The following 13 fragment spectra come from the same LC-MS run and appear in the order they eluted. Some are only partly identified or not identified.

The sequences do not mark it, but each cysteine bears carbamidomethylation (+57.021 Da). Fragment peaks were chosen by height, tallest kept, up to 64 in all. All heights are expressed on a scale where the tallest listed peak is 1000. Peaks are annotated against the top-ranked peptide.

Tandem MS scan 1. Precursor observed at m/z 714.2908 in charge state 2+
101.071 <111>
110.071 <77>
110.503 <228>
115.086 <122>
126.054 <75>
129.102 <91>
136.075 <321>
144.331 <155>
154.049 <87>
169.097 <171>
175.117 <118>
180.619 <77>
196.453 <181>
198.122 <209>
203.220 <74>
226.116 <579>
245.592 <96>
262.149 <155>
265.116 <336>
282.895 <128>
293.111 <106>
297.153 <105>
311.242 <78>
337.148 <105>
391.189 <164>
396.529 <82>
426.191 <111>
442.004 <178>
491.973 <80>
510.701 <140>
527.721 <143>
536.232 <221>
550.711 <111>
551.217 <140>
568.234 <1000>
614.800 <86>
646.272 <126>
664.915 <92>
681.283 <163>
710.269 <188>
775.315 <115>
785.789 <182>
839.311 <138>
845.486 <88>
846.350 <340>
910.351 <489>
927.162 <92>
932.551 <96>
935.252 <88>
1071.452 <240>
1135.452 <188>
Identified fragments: 101.07 Imm-Q | 136.08 Imm-Y | 175.12 y1+ | 262.15 y2+ | 265.12 a2+ | 293.11 b2+ | 297.15 int PQA | 391.19 y3+ | 426.19 int EPQA | 510.70 y9-H2O++ | 536.23 y10-CH4SO++ | 568.23 y10++ | 646.27 y6-CH4SO+ | 710.27 y6+ | 775.32 b7+ | 839.31 y7+ | 846.35 y8-CH4SO+ | 910.35 y8+ | 1135.45 y10+
Proposed peptide: YEPQAEGM(ox)DESR
Match probability: 99%
Modifications: oxidation on M8
Molecular formula: C57H86N16O25S
Precursor error: -0.0 ppm
Order not fixed by the main ion series: Y1-E2, P3-Q4, M8-D9

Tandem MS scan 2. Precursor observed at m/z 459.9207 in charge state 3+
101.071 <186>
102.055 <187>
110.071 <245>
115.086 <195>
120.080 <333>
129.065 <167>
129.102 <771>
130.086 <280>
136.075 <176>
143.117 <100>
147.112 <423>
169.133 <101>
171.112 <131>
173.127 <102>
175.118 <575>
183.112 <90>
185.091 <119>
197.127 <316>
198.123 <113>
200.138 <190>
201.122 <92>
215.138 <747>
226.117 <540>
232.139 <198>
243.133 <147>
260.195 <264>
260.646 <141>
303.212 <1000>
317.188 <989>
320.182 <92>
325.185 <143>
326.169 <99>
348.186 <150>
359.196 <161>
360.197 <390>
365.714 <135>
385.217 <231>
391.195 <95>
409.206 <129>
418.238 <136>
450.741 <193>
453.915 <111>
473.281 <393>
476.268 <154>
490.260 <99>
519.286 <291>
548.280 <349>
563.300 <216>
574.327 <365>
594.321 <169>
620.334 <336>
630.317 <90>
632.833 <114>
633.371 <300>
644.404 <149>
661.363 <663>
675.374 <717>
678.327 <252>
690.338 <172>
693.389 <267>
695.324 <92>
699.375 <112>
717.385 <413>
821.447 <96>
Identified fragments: 136.08 Imm-Y | 175.12 y1+ | 201.12 a2+ | 303.21 y2+ | 359.20 y6++ | 385.22 b3+ | 418.24 y3+ | 453.92 precursor-H2O+++ | 519.29 y4+ | 548.28 b4+ | 620.33 y5+ | 632.83 y10++ | 633.37 a5+ | 661.36 b5+ | 699.38 y6-H2O+ | 717.39 y6+
Proposed peptide: IDRYLPTTDKR
Match probability: 99%
Modifications: none
Molecular formula: C60H100N18O19
Precursor error: -0.7 ppm
Order not fixed by the main ion series: D2-R3

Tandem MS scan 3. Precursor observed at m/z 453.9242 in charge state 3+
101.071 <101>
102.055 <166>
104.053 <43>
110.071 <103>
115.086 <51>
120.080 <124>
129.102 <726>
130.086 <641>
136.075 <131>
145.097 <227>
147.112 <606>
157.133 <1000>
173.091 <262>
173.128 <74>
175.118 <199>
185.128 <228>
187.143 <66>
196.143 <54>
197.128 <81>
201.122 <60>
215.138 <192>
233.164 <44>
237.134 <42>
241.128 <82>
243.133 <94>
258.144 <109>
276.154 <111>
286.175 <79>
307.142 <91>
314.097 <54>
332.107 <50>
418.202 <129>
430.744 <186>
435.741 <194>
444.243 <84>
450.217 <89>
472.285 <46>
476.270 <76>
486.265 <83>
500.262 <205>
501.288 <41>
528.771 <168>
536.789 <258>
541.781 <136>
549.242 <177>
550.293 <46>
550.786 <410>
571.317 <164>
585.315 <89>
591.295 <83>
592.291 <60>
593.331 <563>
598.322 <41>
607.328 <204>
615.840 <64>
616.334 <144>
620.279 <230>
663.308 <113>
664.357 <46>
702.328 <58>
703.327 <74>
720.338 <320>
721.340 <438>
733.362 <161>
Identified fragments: 102.06 Imm-E | 129.10 y1-H2O+ | 130.09 y1-NH3+ | 147.11 y1+ | 237.13 y4-NH3++ | 241.13 b2-NH3+ | 430.74 y7++ | 435.74 b7++ | 500.26 b8++ | 541.78 b9-H2O++ | 550.79 b9++ | 598.32 b10-H2O++ | 607.33 b10++
Proposed peptide: TRIEVRDETLK
Match probability: 99%
Modifications: none
Molecular formula: C57H102N18O20
Precursor error: -0.7 ppm
Order not fixed by the main ion series: T1-E4, V5-D7

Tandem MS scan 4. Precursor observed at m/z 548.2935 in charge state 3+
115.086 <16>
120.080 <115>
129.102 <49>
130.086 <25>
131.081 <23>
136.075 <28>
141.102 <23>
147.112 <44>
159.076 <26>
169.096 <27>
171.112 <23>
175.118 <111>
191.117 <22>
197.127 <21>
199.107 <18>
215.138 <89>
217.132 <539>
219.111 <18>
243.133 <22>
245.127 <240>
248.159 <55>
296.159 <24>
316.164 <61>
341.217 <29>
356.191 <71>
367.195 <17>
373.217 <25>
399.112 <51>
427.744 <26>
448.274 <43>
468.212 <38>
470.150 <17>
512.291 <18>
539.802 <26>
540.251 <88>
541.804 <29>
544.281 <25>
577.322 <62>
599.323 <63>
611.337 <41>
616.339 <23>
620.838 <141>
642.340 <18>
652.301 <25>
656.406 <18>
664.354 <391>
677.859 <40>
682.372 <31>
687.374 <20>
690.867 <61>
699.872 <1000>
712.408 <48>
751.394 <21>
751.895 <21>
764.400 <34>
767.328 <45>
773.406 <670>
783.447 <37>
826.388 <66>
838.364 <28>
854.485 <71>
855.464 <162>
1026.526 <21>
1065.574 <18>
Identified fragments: 120.08 Imm-F | 131.08 int AS-CO | 141.10 int PA-CO | 159.08 int AS | 169.10 int PA | 171.11 int TP-CO | 175.12 y1+ | 191.12 int FA-CO | 199.11 int TP | 217.13 a2+ | 219.11 int FA | 245.13 b2+ | 316.16 b3+ | 356.19 y3-NH3+ | 373.22 y3+ | 541.80 y11++ | 577.32 y12++ | 616.34 y6+ | 620.84 y13++ | 664.35 y14++ | 687.37 y7+ | 690.87 y15-H2O++ | 699.87 y15++ | 764.40 y16-H2O++ | 773.41 y16++ | 855.46 y9+ | 1065.57 y11-NH3+
Proposed peptide: PFASSAARPAAAATPTR
Match probability: 90%
Modifications: none
Molecular formula: C71H115N23O22
Precursor error: -0.0 ppm
Order not fixed by the main ion series: A7-R8, P9-A10, A12-T14, P15-T16

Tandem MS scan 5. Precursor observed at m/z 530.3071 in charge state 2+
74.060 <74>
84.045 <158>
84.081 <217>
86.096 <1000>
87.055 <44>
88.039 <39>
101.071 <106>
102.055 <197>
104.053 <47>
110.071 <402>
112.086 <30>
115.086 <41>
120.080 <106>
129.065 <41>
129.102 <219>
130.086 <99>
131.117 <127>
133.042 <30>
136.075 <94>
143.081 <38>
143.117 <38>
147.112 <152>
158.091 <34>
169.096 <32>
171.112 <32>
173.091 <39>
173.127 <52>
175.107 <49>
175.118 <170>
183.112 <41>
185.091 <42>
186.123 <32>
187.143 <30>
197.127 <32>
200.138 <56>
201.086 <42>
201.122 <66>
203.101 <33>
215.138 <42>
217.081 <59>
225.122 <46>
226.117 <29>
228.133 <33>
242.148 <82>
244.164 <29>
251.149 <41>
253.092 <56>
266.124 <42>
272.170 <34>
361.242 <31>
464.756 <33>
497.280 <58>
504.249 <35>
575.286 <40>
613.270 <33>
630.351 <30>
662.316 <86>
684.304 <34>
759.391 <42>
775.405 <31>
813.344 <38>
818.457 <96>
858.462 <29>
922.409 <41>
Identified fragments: 74.06 Imm-T | 84.05 Imm-E-H2O | 84.08 Imm-K-NH3 | 86.10 Imm-L/I | 101.07 Imm-Q | 102.06 Imm-E | 129.10 y1-H2O+ | 130.09 y1-NH3+ | 147.11 y1+ | 225.12 b2-NH3+ | 242.15 b2+ | 361.24 y3+ | 464.76 y8-H2O++ | 818.46 y7+
Proposed peptide: LQSEIQTLK
Match probability: 45%

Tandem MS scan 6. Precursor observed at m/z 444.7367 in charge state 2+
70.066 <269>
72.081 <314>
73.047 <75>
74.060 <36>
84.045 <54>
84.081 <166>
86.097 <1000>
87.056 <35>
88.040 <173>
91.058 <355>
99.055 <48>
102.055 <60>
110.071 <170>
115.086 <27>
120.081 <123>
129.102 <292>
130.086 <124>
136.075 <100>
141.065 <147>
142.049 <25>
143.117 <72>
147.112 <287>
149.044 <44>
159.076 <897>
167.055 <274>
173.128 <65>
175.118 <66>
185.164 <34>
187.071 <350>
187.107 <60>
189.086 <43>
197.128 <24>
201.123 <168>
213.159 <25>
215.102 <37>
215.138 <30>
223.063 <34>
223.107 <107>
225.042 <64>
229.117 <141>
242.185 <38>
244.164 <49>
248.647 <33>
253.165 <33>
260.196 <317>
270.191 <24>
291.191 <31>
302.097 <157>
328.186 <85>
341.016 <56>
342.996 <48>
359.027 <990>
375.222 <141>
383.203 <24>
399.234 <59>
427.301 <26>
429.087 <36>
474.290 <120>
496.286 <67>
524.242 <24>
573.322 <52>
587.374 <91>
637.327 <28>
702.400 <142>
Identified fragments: 72.08 Imm-V | 84.08 Imm-K-NH3 | 86.10 Imm-L/I | 88.04 a1+ | 129.10 y1-H2O+ | 130.09 y1-NH3+ | 147.11 y1+ | 159.08 a2+ | 185.16 int LV-CO | 187.07 b2+ | 187.11 int VD-CO | 201.12 int DL-CO | 213.16 int LV | 215.10 int VD | 229.12 int DL | 242.19 y2-H2O+ | 260.20 y2+ | 302.10 b3+ | 328.19 int DLV | 375.22 y3+ | 474.29 y4+ | 587.37 y5+ | 702.40 y6+
Proposed peptide: DADLVDLK
Match probability: 99%
Modifications: none
Molecular formula: C38H65N9O15
Precursor error: -1.3 ppm
Order not fixed by the main ion series: D1-A2

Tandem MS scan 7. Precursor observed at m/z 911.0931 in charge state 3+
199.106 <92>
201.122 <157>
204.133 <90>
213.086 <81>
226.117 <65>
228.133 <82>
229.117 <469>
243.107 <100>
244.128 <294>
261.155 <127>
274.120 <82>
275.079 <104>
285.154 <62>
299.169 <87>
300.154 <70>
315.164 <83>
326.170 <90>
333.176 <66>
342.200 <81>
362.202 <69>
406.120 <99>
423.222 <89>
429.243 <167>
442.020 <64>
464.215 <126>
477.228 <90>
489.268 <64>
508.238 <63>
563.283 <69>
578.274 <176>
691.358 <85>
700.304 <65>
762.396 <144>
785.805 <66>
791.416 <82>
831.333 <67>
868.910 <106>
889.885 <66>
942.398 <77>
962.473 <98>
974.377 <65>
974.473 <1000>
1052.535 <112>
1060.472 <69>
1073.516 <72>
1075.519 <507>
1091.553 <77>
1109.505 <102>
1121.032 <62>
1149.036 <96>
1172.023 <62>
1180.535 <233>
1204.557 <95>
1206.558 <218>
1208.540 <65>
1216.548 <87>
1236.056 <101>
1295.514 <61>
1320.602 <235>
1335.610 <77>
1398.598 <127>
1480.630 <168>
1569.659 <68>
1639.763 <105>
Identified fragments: 204.13 y2+ | 226.12 b3-H2O+ | 244.13 b3+ | 315.16 y3-H2O+ | 333.18 y3+ | 464.22 y4+ | 563.28 y5+ | 942.40 y8+ | 1091.55 b12+ | 1172.02 y24-NH3++ | 1180.54 y24++ | 1236.06 y25-NH3++ | 1398.60 y13+ | 1569.66 y15+
Proposed peptide: SGVQGGGANLIHAGNPSGSQTM(ox)MVMEGK
Match probability: 45%
Also possible: SGVQGGGANLIHAGNPSGSQTMM(ox)VMEGK [40%]
The doubt is over which residue is modified.
Looks chimeric with: VEICNMTPDALTDNTK [z=2] - 229.12 b2+ | 342.20 b3+ | 362.20 y3+ | 477.23 y4+ | 578.27 y5+ | 691.36 y6+ | 762.40 y7+ | 974.47 y9+ | 1075.52 y10+ | 1206.56 y11+ | 1320.60 y12+ | 1480.63 y13+

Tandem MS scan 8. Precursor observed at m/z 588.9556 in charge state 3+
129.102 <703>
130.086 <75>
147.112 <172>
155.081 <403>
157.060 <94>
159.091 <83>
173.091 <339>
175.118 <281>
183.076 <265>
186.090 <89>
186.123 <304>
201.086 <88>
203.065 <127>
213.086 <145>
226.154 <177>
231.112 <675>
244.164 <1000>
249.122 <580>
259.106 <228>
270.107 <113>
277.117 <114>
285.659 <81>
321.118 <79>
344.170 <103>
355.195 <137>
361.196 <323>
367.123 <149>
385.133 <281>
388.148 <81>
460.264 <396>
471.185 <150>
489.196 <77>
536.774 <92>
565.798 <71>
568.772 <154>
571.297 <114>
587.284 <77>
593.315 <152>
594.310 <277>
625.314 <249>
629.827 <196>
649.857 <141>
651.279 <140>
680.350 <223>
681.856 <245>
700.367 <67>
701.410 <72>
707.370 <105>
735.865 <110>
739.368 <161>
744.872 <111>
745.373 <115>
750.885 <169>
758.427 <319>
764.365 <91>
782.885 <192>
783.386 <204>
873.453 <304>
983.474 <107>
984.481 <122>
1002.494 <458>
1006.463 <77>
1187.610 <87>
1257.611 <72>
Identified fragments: 159.09 Imm-W | 175.12 y1+ | 249.12 a2+ | 259.11 b2-H2O+ | 277.12 b2+ | 344.17 y2-NH3+ | 361.20 y2+ | 388.15 b3-H2O+ | 460.26 y3+ | 489.20 b4-H2O+ | 565.80 y9++ | 571.30 y4-NH3+ | 594.31 y10++ | 629.83 y11++ | 680.35 y12++ | 701.41 y5+ | 735.87 y13-H2O++ | 744.87 y13++ | 745.37 y13++ isotope | 758.43 y6+ | 873.45 y7+ | 984.48 y8-H2O+ | 1002.49 y8+ | 1187.61 y10+
Proposed peptide: EFETAGKEDGLQVWR
Match probability: 99%
Modifications: none
Molecular formula: C78H117N21O26
Precursor error: -1.6 ppm
Order not fixed by the main ion series: E1-F2, L11-Q12

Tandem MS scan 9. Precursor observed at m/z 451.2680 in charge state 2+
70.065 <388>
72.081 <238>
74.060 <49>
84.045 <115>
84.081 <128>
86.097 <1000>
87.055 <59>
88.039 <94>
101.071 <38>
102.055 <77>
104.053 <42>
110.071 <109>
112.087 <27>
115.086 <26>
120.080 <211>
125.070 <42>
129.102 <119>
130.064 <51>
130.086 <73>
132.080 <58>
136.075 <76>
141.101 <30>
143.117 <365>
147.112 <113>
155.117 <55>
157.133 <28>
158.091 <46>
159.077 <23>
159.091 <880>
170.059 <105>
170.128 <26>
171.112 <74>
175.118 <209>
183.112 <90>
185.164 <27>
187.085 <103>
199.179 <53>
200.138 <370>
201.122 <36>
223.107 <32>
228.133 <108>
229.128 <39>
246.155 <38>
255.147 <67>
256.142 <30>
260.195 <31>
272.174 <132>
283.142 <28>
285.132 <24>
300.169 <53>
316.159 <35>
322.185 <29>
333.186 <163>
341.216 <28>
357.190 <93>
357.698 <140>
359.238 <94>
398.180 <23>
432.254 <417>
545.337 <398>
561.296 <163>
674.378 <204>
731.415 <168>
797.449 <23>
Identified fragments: 72.08 Imm-V | 86.10 Imm-L/I | 112.09 Imm-R-NH3 | 143.12 a2+ | 158.09 y1-NH3+ | 159.08 int SA | 159.09 Imm-W | 171.11 b2+ | 175.12 y1+ | 229.13 y2-NH3+ | 246.16 y2+ | 272.17 int LW-CO | 300.17 int LW | 316.16 y3-NH3+ | 333.19 y3+ | 357.19 b3+ | 357.70 y6-NH3++ | 432.25 y4+ | 545.34 y5+ | 731.42 y6+
Proposed peptide: GLWLVSAR
Match probability: 99%
Modifications: none
Molecular formula: C42H68N12O10
Precursor error: +3.7 ppm
Order not fixed by the main ion series: G1-L2
Looks chimeric with: NLLSDLAR [z=2] - 228.13 b2+ | 341.22 b3+ | 359.24 y3+ | 561.30 y5+ | 674.38 y6+

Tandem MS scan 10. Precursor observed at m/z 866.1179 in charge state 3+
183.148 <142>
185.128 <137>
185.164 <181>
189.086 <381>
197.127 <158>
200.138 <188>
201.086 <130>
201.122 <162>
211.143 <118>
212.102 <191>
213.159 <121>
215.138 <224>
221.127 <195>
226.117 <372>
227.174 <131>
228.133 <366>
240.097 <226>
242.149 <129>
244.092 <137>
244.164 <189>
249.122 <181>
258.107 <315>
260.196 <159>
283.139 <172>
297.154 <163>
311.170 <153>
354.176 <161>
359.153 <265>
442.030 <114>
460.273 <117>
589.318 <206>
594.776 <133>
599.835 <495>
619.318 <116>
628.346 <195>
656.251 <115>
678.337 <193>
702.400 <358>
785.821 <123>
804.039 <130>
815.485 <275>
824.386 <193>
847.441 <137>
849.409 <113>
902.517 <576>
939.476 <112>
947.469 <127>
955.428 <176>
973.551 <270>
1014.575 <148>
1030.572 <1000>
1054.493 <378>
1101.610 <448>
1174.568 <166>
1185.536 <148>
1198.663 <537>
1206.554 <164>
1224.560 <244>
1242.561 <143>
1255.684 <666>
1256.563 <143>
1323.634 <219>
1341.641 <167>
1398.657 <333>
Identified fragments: 185.13 int AL | 189.09 b2+ | 201.09 int EA | 201.12 int TV | 212.10 int PN | 226.12 int GPA | 227.17 int II | 258.11 b3-H2O+ | 260.20 y2+ | 283.14 int GPAG | 297.15 int PAGA | 311.17 int PNV | 359.15 b4-H2O+ | 460.27 y4+ | 589.32 y5+ | 599.84 y12++ | 628.35 y13++ | 678.34 int PNVHMV | 702.40 y6+ | 815.49 y7+ | 824.39 b8+ | 902.52 y8+ | 955.43 b9+ | 973.55 y9+ | 1030.57 y10+ | 1054.49 b10+ | 1101.61 y11+ | 1198.66 y12+ | 1224.56 b12-H2O+ | 1255.68 y13+ | 1323.63 b13-H2O+ | 1341.64 b13+ | 1398.66 b14+
Proposed peptide: STSTPNVHMVSTVGPAGASIIEEALK
Match probability: 99%
Modifications: none
Molecular formula: C111H186N30O39S
Precursor error: +4.0 ppm
Order not fixed by the main ion series: S1-T2, S3-H8, S11-V13, E23-A24, L25-K26

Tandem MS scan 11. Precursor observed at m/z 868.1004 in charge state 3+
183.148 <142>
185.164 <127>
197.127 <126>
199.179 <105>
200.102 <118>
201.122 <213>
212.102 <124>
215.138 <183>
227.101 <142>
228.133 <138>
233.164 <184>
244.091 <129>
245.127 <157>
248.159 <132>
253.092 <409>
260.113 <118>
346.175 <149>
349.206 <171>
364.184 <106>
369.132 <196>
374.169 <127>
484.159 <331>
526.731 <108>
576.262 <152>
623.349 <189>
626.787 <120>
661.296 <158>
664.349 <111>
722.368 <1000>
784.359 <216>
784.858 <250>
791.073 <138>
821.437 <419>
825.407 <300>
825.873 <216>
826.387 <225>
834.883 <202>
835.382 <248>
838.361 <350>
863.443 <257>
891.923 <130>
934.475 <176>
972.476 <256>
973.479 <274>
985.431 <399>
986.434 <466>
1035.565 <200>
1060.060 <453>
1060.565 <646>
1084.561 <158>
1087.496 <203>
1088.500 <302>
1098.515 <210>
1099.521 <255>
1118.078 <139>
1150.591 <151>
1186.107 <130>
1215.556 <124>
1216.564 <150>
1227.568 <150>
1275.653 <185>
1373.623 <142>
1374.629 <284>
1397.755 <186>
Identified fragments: 248.16 y2+ | 349.21 y3+ | 369.13 b3+ | 374.17 int PFE | 484.16 b4+ | 526.73 b9++ | 576.26 b10++ | 626.79 b11++ | 661.30 b12-H2O++ | 722.37 y6+ | 784.36 b14++ | 784.86 b14++ isotope | 791.07 y21+++ | 821.44 y7+ | 825.87 b15-H2O++ | 834.88 b15++ | 835.38 b15++ isotope | 1035.57 y9+ | 1060.06 y19++ | 1060.57 y19++ isotope | 1150.59 y10+ | 1186.11 y21++
Proposed peptide: ACHDPSDRLVTSLDTIVPFETTK
Match probability: 99%
Modifications: only the fixed ones
Molecular formula: C112H180N30O39S
Precursor error: +1.9 ppm
Order not fixed by the main ion series: A1-C2, P5-L9, S12-L13, P18-E20, T22-K23
Looks chimeric with: HGAQLSEDFIQGTQDFSDTSFIR [z=3] - 623.35 y5+ | 825.41 y7+ | 838.36 b8+ | 972.48 y8+ | 985.43 b9+ | 1087.50 y9+ | 1098.52 b10+ | 1215.56 y10+ | 1373.62 y12+

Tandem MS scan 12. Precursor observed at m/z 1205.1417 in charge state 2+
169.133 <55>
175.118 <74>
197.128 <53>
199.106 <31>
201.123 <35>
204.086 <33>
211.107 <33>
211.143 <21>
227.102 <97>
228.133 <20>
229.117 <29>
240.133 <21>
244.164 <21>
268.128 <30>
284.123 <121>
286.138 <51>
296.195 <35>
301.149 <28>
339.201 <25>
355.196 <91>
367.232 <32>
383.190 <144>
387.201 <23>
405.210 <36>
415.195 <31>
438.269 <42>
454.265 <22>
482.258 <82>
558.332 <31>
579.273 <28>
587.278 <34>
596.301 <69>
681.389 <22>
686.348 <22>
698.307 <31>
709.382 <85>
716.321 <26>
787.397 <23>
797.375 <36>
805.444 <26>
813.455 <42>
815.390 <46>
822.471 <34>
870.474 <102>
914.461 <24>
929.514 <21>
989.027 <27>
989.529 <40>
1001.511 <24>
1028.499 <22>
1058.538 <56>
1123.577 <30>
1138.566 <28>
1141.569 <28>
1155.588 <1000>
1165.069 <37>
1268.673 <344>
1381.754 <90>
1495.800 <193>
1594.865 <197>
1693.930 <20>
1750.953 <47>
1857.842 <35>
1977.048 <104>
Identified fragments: 175.12 y1+ | 199.11 int PE-CO | 201.12 a2+ | 211.11 b2-H2O+ | 211.14 int LP | 227.10 int PE | 228.13 int NI | 229.12 b2+ | 268.13 b3-H2O+ | 284.12 int PEG | 286.14 b3+ | 383.19 int PEGV | 415.20 b4-H2O+ | 438.27 int NILP | 482.26 int PEGVV | 558.33 y6+ | 596.30 int PEGVVN | 698.31 b7-H2O+ | 716.32 b7+ | 787.40 a8+ | 797.38 b8-H2O+ | 813.46 y9+ | 815.39 b8+ | 870.47 y10+ | 914.46 b9+ | 989.03 y21++ | 989.53 y21++ isotope | 1001.51 y11+ | 1028.50 b10+ | 1058.54 y12+ | 1123.58 b11-H2O+ | 1138.57 y13-NH3+ | 1155.59 y13+ | 1268.67 y14+ | 1381.75 y15+ | 1495.80 y16+ | 1594.87 y17+ | 1693.93 y18+ | 1750.95 y19+ | 1977.05 y21+
Proposed peptide: EVGFPEGVVNILPGMGPSAGAAIAR
Match probability: 90%
Modifications: none
Molecular formula: C107H173N29O32S
Precursor error: +6.9 ppm
Order not fixed by the main ion series: E1-V2, P5-E6, P17-A19, G20-A24

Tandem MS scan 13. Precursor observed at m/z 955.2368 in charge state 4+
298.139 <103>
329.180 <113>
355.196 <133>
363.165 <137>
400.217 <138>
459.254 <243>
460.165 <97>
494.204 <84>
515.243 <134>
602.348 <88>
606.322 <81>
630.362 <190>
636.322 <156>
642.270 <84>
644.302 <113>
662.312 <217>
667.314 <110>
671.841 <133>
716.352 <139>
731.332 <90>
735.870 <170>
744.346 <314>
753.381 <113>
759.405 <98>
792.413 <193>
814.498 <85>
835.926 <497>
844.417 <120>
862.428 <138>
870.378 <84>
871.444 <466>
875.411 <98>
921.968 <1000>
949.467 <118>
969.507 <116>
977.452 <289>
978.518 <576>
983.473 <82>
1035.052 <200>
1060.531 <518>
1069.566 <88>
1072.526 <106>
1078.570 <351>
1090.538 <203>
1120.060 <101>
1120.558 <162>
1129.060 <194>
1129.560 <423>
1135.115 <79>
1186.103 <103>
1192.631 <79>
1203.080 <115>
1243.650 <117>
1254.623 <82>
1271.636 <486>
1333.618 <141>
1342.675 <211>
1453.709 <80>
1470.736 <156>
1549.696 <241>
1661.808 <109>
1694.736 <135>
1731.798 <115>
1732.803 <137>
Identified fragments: 329.18 b4+ | 400.22 b5+ | 460.17 int NETD | 515.24 b6+ | 630.36 y5+ | 636.32 y11++ | 644.30 b7-H2O+ | 662.31 b7+ | 671.84 y12++ | 731.33 b8-H2O+ | 735.87 y13++ | 759.41 y6+ | 792.41 y14++ | 835.93 y15++ | 844.42 b9-H2O+ | 862.43 b9+ | 871.44 y16++ | 921.97 y17++ | 969.51 y18-H2O++ | 977.45 b10+ | 978.52 y18++ | 1035.05 y19++ | 1072.53 b11-H2O+ | 1078.57 y20++ | 1090.54 b11+ | 1135.12 y21++ | 1192.63 y22++ | 1271.64 y11+ | 1333.62 b13+ | 1342.68 y12+ | 1453.71 y13-NH3+ | 1470.74 y13+ | 1549.70 b15+ | 1731.80 b17-H2O+ | 1732.80 b17-H2O+ isotope
Proposed peptide: LGSAADFSLDINETDLSLLTASIQAPSGRDEPCLLK
Match probability: 99%
Modifications: only the fixed ones
Molecular formula: C164H269N43O59S
Precursor error: +2.3 ppm
Order not fixed by the main ion series: L1-A4, S8-L9, N12-E13, P26-D30, P32-K36

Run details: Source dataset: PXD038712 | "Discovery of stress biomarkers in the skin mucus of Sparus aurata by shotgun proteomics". Sample source (organism): Sparus aurata. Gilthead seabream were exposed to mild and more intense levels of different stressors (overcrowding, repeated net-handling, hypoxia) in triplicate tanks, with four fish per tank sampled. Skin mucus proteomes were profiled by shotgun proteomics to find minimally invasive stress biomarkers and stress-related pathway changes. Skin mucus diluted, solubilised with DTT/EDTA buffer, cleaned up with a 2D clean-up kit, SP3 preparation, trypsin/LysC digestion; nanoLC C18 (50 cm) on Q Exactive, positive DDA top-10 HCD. Conditions of this sample: material: skin mucus; treatment: hypoxia. Enzymatic digestion was performed using trypsin. Mass spectrometer: Q Exactive.